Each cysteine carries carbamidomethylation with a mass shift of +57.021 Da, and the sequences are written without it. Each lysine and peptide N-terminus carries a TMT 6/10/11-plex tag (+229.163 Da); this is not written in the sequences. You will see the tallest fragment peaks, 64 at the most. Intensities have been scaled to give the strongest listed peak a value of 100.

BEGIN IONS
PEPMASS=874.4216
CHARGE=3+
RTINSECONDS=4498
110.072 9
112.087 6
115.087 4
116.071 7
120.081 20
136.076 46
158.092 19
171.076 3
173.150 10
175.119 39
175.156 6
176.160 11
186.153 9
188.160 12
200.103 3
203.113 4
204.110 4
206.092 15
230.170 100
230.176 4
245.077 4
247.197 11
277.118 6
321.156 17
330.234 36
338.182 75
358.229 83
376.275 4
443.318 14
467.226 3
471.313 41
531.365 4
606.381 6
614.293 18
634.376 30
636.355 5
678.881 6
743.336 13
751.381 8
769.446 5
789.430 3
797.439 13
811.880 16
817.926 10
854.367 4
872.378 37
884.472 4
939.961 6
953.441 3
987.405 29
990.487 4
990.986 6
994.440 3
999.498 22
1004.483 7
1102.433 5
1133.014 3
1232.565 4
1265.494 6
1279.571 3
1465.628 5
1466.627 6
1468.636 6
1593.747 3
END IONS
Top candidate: QIYYSDKYDDEEFEYR
How sure: 0.99
Modified residues: only the fixed ones | Calculated mass: 2620.2375 Da | Matched intensity: 82% | Bond coverage: 15 of 15 | Protein match: Cyclin-dependent kinases regulatory subunit 1 (CKS1B, P61024) | Residues: 5-20 | Taxon: Homo sapiens | Neutral mass: 2620.243 Da | Order not fixed by the main ion series: none
Interpreted peaks:
m/z 230.170: cleaved tag
m/z 358.229: b1
m/z 338.182: y2
m/z 136.076: imm(Y)
m/z 471.313: b2
m/z 175.119: y1
m/z 872.378: y6
m/z 330.234: a1
m/z 634.376: b3
m/z 987.405: y7
m/z 999.498: b6
m/z 120.081: imm(F)
m/z 158.092: y1-17
m/z 614.293: y4
m/z 321.156: y2-17
m/z 811.880: y10^2
m/z 443.318: a2
m/z 743.336: y5
m/z 797.439: b4
m/z 817.926: b9^2
m/z 751.381: internal-DKYD
m/z 1004.483: b12^2
m/z 277.118: internal-EF
m/z 112.087: imm(R-17)
m/z 678.881: b7^2
m/z 939.961: b11^2
m/z 1265.494: y9
m/z 606.381: a3
m/z 636.355: internal-DKY
m/z 1102.433: y8
m/z 769.446: a4
m/z 245.077: internal-DE
m/z 884.472: b5
m/z 854.367: y6-18
m/z 467.226: y3
m/z 994.440: y13^2

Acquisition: The sample is from Homo sapiens. Sample conditions: run type: fraction series; material: cells; fraction: 2. Digest: trypsin. Data were collected with HCD fragmentation on Q Exactive HF.